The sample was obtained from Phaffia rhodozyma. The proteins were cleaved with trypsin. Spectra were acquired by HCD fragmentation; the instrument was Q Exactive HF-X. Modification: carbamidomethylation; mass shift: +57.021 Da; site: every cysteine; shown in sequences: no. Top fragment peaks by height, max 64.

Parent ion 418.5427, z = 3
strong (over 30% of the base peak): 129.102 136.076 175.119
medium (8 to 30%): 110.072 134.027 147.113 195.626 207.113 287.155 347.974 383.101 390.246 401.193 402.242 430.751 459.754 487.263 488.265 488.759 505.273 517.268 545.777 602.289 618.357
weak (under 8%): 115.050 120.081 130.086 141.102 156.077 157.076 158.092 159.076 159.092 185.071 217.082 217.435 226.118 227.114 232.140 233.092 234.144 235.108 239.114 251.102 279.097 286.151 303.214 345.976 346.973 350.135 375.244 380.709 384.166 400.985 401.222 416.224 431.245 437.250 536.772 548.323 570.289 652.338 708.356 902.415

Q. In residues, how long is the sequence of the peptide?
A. Peptide length = 9 residues.

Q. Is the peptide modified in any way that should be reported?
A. Yes, list a diglycine remnant of ubiquitin on K4.

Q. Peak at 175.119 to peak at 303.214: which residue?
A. The gap comes to 128.095. The residue that fits is lysine (K), residue mass 128.095.

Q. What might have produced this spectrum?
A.
1. YDDK(+114.04)LDSKR (confidence 99%)

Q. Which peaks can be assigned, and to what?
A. imm(Y) 136.076; y1-NH3 158.092; y1 175.119; y3²⁺ 195.626; a2 251.102; b2 279.097; y2 303.214; y3 390.246; y6²⁺ 430.751; y4-H2O 487.263; y7²⁺ 488.265; y4 505.273; y8-H2O²⁺ 536.772; y8²⁺ 545.777; y5 618.357

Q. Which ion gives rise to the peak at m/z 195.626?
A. You are looking at y3²⁺ at m/z 195.626, which corresponds to the last 3 residues (SKR), charge 2+.

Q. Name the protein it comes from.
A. Amino acid transporter (A0A0F7SYK0), residues 67 to 75.

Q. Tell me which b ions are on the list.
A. b2.

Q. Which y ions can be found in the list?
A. y1, y2, y3, y4, y5, y6, y7 and y8.